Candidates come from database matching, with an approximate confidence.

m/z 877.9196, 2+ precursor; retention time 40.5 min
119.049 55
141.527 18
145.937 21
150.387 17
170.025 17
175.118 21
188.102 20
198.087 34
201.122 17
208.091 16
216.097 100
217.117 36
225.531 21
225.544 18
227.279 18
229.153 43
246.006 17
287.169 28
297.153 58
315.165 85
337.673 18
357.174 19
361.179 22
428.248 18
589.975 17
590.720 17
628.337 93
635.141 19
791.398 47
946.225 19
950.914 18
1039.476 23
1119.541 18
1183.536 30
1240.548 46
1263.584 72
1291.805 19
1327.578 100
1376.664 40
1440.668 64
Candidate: NTVLSGGSTM[+15.9949]YPGIADR [confident]
Elemental formula: C73H119N21O27S
Monoisotopic mass: 1753.8305 Da
Backbone bonds with an ion: 10 of 16
Observed mass: 1753.825 Da
Specificity: one end was not made by the enzyme
Annotated peaks:
119.049 55 unknown
141.527 18 unknown
145.937 21 unknown
150.387 17 unknown
170.025 17 unknown
175.118 21 y1
188.102 20 a2
198.087 34 b2-H2O
201.122 17 int. TV
208.091 16 unknown
216.097 100 b2
217.117 36 unknown
225.531 21 unknown
225.544 18 unknown
227.279 18 unknown
229.153 43 unknown
246.006 17 unknown
287.169 28 a3
297.153 58 b3-H2O
315.165 85 b3
337.673 18 unknown
357.174 19 int. GIAD
361.179 22 y3
428.248 18 b4
589.975 17 unknown
590.720 17 unknown
628.337 93 y6
635.141 19 unknown
791.398 47 y7
946.225 19 unknown
950.914 18 unknown
1039.476 23 y9
1119.541 18 y11-CH4SO
1183.536 30 y11
1240.548 46 y12
1263.584 72 y13-CH4SO
1291.805 19 unknown
1327.578 100 y13
1376.664 40 y14-CH4SO
1440.668 64 y14

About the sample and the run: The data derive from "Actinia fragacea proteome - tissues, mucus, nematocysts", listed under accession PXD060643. Sample from Actinia fragacea. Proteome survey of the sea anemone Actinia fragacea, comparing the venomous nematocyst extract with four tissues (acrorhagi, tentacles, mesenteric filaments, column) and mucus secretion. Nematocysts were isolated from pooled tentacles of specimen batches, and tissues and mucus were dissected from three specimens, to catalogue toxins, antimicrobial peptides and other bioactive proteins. Sample details: extract: SDT buffer protein extract, trypsin digest. Protease: trypsin. Recorded on Q Exactive HF.